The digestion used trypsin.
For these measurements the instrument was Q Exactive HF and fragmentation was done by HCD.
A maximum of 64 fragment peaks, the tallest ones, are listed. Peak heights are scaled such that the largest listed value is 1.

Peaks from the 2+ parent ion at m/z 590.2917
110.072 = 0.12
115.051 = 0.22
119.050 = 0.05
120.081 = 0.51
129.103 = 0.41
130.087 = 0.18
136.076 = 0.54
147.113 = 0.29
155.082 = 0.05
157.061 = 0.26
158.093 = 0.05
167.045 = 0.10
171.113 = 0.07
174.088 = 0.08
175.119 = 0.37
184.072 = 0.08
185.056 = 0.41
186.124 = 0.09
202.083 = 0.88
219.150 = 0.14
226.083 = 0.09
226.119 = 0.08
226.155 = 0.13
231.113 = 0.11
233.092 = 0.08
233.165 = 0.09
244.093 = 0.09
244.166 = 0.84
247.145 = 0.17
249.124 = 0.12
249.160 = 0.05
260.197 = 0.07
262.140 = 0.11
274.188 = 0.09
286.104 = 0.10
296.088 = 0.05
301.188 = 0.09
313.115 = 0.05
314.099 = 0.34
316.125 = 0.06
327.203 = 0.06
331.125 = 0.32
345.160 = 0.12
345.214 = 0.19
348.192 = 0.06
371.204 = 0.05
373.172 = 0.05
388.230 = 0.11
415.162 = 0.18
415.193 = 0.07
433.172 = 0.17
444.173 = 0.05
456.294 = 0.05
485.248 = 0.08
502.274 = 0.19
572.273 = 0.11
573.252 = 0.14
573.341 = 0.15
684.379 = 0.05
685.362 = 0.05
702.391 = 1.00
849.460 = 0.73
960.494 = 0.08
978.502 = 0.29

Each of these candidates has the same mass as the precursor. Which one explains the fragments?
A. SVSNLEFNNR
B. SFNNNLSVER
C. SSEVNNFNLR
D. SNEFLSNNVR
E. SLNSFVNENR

D - SNEFLSNNVR.

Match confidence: 99%
Matched peaks:
m/z 175.119: y1
m/z 274.188: y2
m/z 388.230: y3
m/z 502.274: y4
m/z 702.391: y6
m/z 849.460: y7
m/z 978.502: y8
m/z 202.083: b2
m/z 331.125: b3
m/z 158.093: y1-17
m/z 371.204: y3-17
m/z 485.248: y4-17
m/z 684.379: y6-18
m/z 685.362: y6-17
m/z 960.494: y8-18
m/z 184.072: b2-18
m/z 185.056: b2-17
m/z 313.115: b3-18
m/z 314.099: b3-17
m/z 174.088: a2
m/z 226.083: int. NE-18
m/z 244.093: int. NE
m/z 316.125: int. SNN
m/z 348.192: int. FLS
m/z 415.193: int. SNNV
m/z 120.081: imm F